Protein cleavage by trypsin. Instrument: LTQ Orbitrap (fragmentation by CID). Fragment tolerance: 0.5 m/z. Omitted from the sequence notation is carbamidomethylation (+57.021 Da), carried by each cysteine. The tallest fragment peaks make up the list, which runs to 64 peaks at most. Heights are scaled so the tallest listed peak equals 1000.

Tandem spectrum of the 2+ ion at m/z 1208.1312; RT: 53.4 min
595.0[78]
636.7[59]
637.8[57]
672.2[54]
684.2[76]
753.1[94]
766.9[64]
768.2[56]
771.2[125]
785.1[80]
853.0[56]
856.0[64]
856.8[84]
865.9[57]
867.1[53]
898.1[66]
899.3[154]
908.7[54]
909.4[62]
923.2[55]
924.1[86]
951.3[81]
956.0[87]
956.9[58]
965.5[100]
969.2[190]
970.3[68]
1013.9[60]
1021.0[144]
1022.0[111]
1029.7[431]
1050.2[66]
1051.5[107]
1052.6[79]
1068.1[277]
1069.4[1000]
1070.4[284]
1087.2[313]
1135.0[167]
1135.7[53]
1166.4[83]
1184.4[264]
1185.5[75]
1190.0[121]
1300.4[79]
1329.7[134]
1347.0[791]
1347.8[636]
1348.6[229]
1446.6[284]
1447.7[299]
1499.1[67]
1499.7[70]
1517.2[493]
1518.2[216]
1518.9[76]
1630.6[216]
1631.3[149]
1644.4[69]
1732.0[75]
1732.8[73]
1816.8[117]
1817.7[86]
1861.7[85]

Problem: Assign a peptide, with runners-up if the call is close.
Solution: IEDQLGELAVYDGLKSFYNLK
Certainty: 0.99
Other candidates: none close

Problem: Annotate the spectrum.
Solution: y5 (684.2); b7-NH3 (768.2); y6 (771.2); b7 (785.1); b8 (898.1); y7 (899.3); b9-H2O (951.3); y17++ (965.5); b9 (969.2); b9 isotope (970.3); y18++ (1029.7); b10-H2O (1050.2); y9-H2O or b10-NH3 (1051.5); y9 (1069.4); y9 isotope (1070.4); y19++ (1087.2); b20++ (1135.0); y10-H2O (1166.4); y10 (1184.4); y10 isotope (1185.5); y12 (1446.6); y12 isotope (1447.7); y14 (1630.6); y16 (1816.8); y16 isotope (1817.7); b17-NH3 (1861.7)

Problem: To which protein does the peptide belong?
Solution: Enolase (eno, A0A2T5IN80), residues 410 to 430.

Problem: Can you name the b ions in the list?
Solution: b7, b8, b9 and b20.